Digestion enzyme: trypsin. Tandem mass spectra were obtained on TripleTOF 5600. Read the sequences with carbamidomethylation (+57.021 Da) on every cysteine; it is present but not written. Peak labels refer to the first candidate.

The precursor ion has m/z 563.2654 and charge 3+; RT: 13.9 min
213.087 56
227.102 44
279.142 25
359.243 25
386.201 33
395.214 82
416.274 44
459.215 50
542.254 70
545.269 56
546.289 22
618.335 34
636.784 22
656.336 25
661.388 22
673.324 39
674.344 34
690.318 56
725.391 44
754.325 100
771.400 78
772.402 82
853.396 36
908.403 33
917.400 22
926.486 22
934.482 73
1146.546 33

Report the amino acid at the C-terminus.
R (arginine).

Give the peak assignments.
- 359.24: y3 +ALR
- 416.27: y4 +G
- 674.34: y6 +EE
- 771.40: y7 +P
- 386.20: y7++
- 934.48: y8 +Y
- 1146.55: y10 +PD
- 395.21: b3 +RTH
- 542.25: b4 +M(ox)
- 754.33: b6 +PD
- 917.40: b7 +Y
- 459.22: b7++
- 636.78: b10++ +PEE
- 656.34: y6-H2O
- 853.40: b7-CH4SO
- 213.09: PD internal
- 227.10: PE internal

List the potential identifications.
RTHM(ox)PDYPEEGALR
Certainty: secure

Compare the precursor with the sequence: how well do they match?
Expected m/z 563.2667; deviation -2.4 ppm.

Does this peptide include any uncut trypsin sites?
missed=1; after R1.

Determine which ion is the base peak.
The annotation at m/z 754.325 is b6, which stands for the first 6 residues (RTHMPD), charge 1+.

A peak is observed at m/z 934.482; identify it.
Ion y8 is the peak at m/z 934.482: the last 8 residues (YPEEGALR), charge 1+.